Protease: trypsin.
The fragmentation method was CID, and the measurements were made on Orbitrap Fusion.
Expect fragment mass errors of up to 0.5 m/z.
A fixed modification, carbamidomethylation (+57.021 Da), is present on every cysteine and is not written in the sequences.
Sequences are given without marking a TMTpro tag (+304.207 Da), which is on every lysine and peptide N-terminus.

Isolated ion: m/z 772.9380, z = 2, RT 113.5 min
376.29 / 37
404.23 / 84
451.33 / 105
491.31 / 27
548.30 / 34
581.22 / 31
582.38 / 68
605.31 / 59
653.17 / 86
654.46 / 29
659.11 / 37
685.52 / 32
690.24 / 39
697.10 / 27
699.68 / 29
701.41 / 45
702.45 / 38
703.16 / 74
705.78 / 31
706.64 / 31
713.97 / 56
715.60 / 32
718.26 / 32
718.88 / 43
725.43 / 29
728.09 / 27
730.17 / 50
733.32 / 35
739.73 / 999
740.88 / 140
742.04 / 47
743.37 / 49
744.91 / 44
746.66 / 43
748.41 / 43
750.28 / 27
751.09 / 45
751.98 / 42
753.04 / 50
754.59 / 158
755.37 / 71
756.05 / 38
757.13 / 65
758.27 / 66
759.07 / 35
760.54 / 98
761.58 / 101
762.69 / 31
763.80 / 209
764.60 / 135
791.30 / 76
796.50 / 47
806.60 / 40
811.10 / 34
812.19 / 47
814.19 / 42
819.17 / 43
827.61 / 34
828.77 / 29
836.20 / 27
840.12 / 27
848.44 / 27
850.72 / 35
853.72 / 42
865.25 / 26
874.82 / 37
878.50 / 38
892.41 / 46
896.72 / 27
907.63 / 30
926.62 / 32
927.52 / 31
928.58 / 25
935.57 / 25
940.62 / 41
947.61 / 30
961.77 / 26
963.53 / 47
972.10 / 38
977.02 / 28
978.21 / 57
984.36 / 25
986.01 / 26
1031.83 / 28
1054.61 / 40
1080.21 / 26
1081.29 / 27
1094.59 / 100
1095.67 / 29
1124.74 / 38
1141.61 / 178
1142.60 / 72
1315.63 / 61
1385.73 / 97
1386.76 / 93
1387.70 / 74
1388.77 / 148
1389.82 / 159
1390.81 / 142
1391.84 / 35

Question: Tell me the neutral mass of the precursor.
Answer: 1543.861 Da, which is the difference m/z − 1.00728 multiplied by 2.

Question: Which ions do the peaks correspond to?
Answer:
- y1, 451.33
- y2, 582.38
- y4, 754.59
- y5, 940.62
- y6, 1054.61
- y7, 1141.61
- b1, 404.23
- b2, 491.31
- b3, 605.31
- b5, 892.41
- b6, 963.53
- b7, 1094.59
- a1, 376.29
- precursor-H2O^2+, 763.80
- b7 isotope, 1095.67
- y7 isotope, 1142.60

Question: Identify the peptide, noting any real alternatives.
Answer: VSNWTAMK
Chance of being right: 0.99

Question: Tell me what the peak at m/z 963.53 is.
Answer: The peak at m/z 963.53 is assigned to b6, which represents the first 6 residues (VSNWTA), charge 1+.

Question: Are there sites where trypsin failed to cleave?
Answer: Missed cleavages: none.

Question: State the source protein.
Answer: Transformation/transcription domain-associated protein (TRRAP, Q9Y4A5), residues 2859 to 2866.

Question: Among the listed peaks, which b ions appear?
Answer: b1, b2, b3, b5, b6 and b7.